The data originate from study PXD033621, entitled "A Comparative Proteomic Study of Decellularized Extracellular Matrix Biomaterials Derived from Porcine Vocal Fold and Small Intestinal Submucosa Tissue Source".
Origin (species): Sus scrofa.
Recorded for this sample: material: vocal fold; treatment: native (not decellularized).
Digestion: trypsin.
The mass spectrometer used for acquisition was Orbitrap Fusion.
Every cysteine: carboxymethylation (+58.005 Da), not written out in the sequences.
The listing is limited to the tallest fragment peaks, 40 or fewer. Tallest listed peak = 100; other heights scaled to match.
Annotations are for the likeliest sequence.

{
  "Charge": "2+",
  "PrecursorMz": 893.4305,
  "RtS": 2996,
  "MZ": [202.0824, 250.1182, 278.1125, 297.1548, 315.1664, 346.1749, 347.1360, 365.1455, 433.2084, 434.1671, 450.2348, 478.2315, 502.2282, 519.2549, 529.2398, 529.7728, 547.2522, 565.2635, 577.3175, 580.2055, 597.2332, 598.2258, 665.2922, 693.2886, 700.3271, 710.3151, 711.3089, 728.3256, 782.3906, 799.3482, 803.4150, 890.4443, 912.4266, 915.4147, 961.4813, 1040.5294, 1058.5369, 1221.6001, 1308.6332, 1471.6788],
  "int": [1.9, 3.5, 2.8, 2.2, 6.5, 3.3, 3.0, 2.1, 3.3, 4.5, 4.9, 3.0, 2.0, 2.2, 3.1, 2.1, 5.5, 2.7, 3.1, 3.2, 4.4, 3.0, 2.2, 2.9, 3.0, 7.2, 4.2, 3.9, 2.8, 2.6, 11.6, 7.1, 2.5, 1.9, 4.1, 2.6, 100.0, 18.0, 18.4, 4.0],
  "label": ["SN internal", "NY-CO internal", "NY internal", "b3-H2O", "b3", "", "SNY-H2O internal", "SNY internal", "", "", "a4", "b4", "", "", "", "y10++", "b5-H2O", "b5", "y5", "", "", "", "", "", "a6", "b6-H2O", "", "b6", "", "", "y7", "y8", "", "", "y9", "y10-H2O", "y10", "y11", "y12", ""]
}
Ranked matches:
1) ISNYSYPASPESTELK [very strong, 99%]
Modified residues: none
Precursor mass error: -0.2 ppm
Matched intensity: 81%
Cleavages seen: 8 of 15